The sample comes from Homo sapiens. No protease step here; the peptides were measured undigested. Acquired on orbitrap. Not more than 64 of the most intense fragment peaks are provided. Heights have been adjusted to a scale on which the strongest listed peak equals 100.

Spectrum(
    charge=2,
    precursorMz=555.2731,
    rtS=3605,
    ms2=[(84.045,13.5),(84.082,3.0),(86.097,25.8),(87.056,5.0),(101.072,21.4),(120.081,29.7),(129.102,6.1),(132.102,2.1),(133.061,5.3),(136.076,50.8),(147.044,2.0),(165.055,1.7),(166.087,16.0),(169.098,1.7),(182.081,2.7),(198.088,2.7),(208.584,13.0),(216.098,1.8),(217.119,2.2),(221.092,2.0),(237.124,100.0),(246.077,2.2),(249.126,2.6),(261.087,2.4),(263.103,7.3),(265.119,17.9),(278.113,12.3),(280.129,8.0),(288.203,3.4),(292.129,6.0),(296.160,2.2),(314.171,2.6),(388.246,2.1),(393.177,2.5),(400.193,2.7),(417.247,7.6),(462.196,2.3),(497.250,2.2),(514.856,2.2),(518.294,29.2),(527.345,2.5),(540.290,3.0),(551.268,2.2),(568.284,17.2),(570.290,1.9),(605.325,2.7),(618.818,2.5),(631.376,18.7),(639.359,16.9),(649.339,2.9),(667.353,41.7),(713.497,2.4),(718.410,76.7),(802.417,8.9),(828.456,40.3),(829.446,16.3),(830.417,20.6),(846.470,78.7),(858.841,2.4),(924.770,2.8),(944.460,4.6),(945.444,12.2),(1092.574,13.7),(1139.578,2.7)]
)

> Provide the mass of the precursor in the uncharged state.
1108.532 Da, found by subtracting 1.00728 from the m/z and multiplying the difference by 2.

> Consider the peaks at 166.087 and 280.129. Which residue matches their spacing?
The step is 114.042; asparagine (N) has residue mass 114.043 and matches it.

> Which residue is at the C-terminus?
F, that is, phenylalanine.

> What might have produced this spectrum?
ERNPAVYNF (almost certain, 99%)

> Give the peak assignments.
mz,ion
136.076,imm Y
667.353,b6
120.081,imm F
830.417,b7
568.284,b5
639.359,a6
166.087,y1
84.045,imm E-H2O
802.417,a7
280.129,y2
263.103,y2-NH3
87.056,imm N
944.460,b8
540.290,a5
649.339,b6-H2O
400.193,b3
249.126,b4(2+)
497.250,b4

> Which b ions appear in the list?
b3, b4, b5, b6, b7 and b8.

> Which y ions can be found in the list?
y1 and y2.

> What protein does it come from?
Unconventional myosin-Ig (MYO1G, B0I1T2), residues 222 to 230.

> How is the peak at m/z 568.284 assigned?
m/z 568.284 is due to b5, that is, the first 5 residues (ERNPA), charge 1+.